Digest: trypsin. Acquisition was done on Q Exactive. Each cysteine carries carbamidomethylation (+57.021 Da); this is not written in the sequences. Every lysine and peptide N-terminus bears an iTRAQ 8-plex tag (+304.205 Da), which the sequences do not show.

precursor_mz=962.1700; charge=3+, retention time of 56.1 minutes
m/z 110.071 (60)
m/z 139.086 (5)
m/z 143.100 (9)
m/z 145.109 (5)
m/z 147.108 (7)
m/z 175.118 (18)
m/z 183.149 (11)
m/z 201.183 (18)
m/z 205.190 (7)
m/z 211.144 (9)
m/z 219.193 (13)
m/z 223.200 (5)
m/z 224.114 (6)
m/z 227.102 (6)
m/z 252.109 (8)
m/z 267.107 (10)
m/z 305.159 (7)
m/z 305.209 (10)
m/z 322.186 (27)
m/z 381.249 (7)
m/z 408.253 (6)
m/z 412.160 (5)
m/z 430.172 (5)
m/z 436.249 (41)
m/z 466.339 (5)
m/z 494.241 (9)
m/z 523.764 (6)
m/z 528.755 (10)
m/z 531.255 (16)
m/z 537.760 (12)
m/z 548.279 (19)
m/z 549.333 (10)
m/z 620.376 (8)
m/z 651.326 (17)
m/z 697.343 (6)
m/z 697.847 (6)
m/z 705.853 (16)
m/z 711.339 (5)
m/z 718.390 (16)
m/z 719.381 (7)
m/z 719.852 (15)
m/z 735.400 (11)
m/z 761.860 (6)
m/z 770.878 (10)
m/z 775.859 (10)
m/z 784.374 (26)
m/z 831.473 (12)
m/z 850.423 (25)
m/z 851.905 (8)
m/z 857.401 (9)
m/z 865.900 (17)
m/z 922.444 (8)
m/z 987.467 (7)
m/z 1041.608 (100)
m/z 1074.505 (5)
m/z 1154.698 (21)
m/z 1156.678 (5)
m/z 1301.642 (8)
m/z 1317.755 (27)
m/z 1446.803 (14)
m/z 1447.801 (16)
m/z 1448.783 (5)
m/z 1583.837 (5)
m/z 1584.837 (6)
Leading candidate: MIADDHSLNHEYLPILGLPEFR
ID confidence: very high
Calculated monoisotopic mass: 2883.4896 Da
Precursor error: -0.5 ppm
Explained intensity: 81%
Bond coverage: 17 of 21
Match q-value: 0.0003
Taxon: Ctenopharyngodon idella
Order not shown by the fragments: L8-N9, P14-I15, G17-L18, P19-E20
Fragment assignments: y1 = 175.118 | y2 = 322.186 | y4 = 548.279 | y6 = 718.390 | y7 = 831.473 | y9 = 1041.608 | y10 = 1154.698 | y11 = 1317.755 | y12 = 1446.803 | y13 = 1583.837 | b1 = 436.249 | b2 = 549.333 | b3 = 620.376 | b4 = 735.400 | b5 = 850.423 | b6++ = 494.241 | b7 = 1074.505 | b7++ = 537.760 | b9 = 1301.642 | b9++ = 651.326 | b10++ = 719.852 | b11++ = 784.374 | b12++ = 865.900 | b13++ = 922.444 | y2-NH3 = 305.159 | y4-NH3 = 531.255 | b7-H2O++ = 528.755 | b10-NH3++ = 711.339 | b11-NH3++ = 775.859 | b12-NH3++ = 857.401 | a1 = 408.253 | internal-LP-CO = 183.149 | internal-LP = 211.144 | internal-NH-CO = 224.114 | internal-PE = 227.102 | internal-NH = 252.109 | internal-HE = 267.107 | internal-PILG = 381.249 | internal-HEY-H2O = 412.160 | internal-HEY = 430.172 | imm H = 110.071 | tag ion = 305.209 | y12 iso1 = 1447.801 | y13 iso1 = 1584.837